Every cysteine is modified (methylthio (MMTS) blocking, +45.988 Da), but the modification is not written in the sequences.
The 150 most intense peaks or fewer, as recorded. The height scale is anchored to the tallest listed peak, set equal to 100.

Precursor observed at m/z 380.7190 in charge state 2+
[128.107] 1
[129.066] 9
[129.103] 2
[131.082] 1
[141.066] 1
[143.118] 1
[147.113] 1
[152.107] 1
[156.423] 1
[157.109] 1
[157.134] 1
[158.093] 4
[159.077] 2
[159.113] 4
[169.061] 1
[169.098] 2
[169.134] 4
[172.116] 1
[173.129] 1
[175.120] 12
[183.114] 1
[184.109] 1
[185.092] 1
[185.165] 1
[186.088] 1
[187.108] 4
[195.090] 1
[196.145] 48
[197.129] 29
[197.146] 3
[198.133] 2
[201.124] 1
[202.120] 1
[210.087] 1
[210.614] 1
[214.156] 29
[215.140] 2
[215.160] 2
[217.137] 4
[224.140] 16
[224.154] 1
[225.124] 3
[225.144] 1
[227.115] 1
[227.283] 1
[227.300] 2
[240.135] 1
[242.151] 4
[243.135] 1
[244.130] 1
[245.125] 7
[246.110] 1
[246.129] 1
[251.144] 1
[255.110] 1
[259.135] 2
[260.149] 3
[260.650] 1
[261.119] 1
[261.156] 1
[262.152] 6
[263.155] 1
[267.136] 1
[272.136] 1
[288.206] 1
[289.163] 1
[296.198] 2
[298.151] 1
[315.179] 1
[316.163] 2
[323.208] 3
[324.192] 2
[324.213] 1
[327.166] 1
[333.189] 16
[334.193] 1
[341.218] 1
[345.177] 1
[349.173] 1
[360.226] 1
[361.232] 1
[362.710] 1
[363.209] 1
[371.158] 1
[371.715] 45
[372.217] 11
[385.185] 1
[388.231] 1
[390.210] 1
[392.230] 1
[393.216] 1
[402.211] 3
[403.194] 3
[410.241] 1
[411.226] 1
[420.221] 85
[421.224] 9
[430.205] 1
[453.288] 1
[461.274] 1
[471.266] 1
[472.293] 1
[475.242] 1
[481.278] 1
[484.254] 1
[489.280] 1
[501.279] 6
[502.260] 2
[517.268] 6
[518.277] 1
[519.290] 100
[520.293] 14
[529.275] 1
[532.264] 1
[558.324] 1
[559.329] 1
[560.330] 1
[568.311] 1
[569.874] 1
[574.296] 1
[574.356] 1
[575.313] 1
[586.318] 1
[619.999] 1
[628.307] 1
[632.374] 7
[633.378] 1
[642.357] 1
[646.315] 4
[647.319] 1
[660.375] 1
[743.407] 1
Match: QIVSASR
ID confidence: near certain, 99%
Modifications: none; Molecular formula: C31H57N11O11; Precursor error: -0.6 ppm; Cleavages seen: 6 of 6; Neutral mass: 759.423 Da; Residues whose order the peaks leave open: none
Marked peaks: 175.120 (y1); 262.152 (y2); 333.189 (y3); 420.221 (y4); 210.614 (y4++); 519.290 (y5); 260.149 (y5++); 632.374 (y6); 242.151 (b2); 341.218 (b3); 586.318 (b6); 157.109 (y1-H2O); 158.093 (y1-NH3); 245.125 (y2-NH3); 315.179 (y3-H2O); 316.163 (y3-NH3); 402.211 (y4-H2O); 403.194 (y4-NH3); 501.279 (y5-H2O); 502.260 (y5-NH3); 251.144 (y5-H2O++); 224.140 (b2-H2O); 225.124 (b2-NH3); 323.208 (b3-H2O); 324.192 (b3-NH3); 410.241 (b4-H2O); 411.226 (b4-NH3); 481.278 (b5-H2O); 568.311 (b6-H2O); 214.156 (a2); 558.324 (a6); 371.715 (precursor-H2O++); 131.082 (int SA-CO); 141.066 (int SA-H2O); 159.077 (int SA); 159.113 (int VS-CO); 169.098 (int VS-H2O); 187.108 (int VS); 246.110 (int SAS); 345.177 (int VSAS); 215.160 (a2 iso1); 225.144 (b2-H2O iso1); 246.129 (y2-NH3 iso1); 260.650 (y5++ iso1); 263.155 (y2 iso1); 324.213 (b3-H2O iso1); 334.193 (y3 iso1); 372.217 (precursor-H2O++ iso1); 421.224 (y4 iso1); 520.293 (y5 iso1); 633.378 (y6 iso1)

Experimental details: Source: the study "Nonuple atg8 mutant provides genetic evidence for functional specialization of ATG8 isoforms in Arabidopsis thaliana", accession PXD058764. The sample is from Arabidopsis thaliana. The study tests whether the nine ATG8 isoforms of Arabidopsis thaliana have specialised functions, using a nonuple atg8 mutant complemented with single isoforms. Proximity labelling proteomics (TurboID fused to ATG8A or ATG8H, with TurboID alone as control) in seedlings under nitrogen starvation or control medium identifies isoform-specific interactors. Conditions of this sample: strain: Col-0; material: seedlings, 7-day-old; extract: streptavidin pull-down of biotinylated proteins, on-bead trypsin digest. The enzyme used for digestion was trypsin. Fragmentation by HCD; spectra measured on Orbitrap Exploris 480.